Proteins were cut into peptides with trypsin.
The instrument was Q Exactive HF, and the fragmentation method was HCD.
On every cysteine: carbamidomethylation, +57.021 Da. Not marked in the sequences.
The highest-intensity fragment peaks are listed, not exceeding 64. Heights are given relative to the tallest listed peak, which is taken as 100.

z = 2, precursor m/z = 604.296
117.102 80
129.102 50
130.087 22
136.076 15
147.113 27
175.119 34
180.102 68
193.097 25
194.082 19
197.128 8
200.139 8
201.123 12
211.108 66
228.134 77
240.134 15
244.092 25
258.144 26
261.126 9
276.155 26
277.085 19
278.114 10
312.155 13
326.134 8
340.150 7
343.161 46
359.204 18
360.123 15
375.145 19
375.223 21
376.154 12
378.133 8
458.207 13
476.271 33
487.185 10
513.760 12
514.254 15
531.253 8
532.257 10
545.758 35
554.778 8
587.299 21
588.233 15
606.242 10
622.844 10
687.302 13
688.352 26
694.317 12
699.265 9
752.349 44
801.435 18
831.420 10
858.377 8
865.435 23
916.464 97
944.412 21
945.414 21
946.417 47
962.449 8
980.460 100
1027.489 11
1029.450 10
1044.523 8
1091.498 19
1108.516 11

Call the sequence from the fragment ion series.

Precursor (2+) at m/z 604.296: neutral mass 1206.577 Da.

y ladder (C-terminus first), start = water + proton (19.018):
y1 147.113: +128.095 = K
y2 276.155: +129.042 = E
y3 375.223: +99.068 = V
y4 476.271: +101.048 = T
y6 752.349: +276.078 = a gap consistent with E + M(+15.99)
y7 865.435: +113.086 = L/I
y8 980.460: +115.025 = D
y9 1108.516: +128.056 = Q
Step from the last y ion to MH+: 99.07 = V

b ladder, starting at 1.007 for a proton, read from the N-terminus:
b2 228.134: +227.127 = a gap consistent with A + R, or L/I + N, or Q + V
b3 343.161: +115.027 = D

The steps fix VQDL<276.078>TVEK, where a mass stands for residues that they leave open. Leu and Ile weigh the same, so both are written L.

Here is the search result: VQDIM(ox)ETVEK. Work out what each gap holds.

M(ox)E weighs 276.078, for the gap of 276.078.
The whole peptide comes to 1206.580 Da, against 1206.577 measured.

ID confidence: very high, 99%
Peak annotations:
129.102 y1-H2O
130.087 y1-NH3
147.113 y1
200.139 a2
201.123 internal-TV
211.108 b2-NH3
228.134 b2
244.092 internal-QD
258.144 y2-H2O
261.126 internal-IM(ox)
276.155 y2
277.085 internal-M(ox)E
326.134 b3-NH3
343.161 b3
360.123 internal-M(ox)ET-H2O
375.223 y3
376.154 internal-DIM(ox)
378.133 internal-M(ox)ET
476.271 y4
545.758 y9-H2O^2
587.299 y5-H2O
688.352 y6-CH4SO
752.349 y6
801.435 y7-CH4SO
865.435 y7
916.464 y8-CH4SO
962.449 y8-H2O
980.460 y8
1044.523 y9-CH4SO
1091.498 y9-NH3
1108.516 y9